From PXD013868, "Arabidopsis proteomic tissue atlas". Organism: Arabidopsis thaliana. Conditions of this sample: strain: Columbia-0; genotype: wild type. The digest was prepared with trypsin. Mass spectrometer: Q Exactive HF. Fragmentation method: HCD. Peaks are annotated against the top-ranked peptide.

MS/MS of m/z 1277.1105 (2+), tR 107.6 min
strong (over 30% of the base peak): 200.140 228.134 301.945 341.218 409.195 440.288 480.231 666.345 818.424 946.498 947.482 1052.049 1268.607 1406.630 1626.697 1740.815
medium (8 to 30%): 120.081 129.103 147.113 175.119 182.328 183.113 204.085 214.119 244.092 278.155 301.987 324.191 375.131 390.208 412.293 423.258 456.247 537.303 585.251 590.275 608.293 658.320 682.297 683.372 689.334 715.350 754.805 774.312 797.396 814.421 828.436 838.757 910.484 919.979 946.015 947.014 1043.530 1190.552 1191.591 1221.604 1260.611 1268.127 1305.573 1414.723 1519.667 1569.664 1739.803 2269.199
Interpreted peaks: 129.103 (y1-H2O+), 147.113 (y1+), 200.140 (a2+), 214.119 (int. VN), 228.134 (b2+), 244.092 (int. NE), 278.155 (y2+), 324.191 (b3-NH3+), 341.218 (b3+), 375.131 (int. NEM), 409.195 (y3+), 412.293 (a4+), 423.258 (b4-NH3+), 440.288 (b4+), 456.247 (int. LVNE), 480.231 (y4+), 537.303 (b5-NH3+), 608.293 (y5+), 666.345 (b6-NH3+), 683.372 (b6+), 797.396 (b7-NH3+), 814.421 (b7+), 818.424 (y7+), 910.484 (b8-NH3+), 947.482 (y8+), 1190.552 (y10+), 1268.607 (precursor-NH3++), 1305.573 (y11+), 1406.630 (y12+), 1626.697 (y14+), 1739.803 (y15+), 1740.815 (y15+ iso1)
Putative peptide: QVLVNEMLGYTDENEPLQAMMK (high)
Molecular formula: C109H177N27O37S3
Theoretical neutral mass: 2552.1961 Da
Mass error: +4.1 ppm
Intensity explained: 66%
Bonds covered: 16 of 21
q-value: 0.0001
Measured neutral mass: 2552.206 Da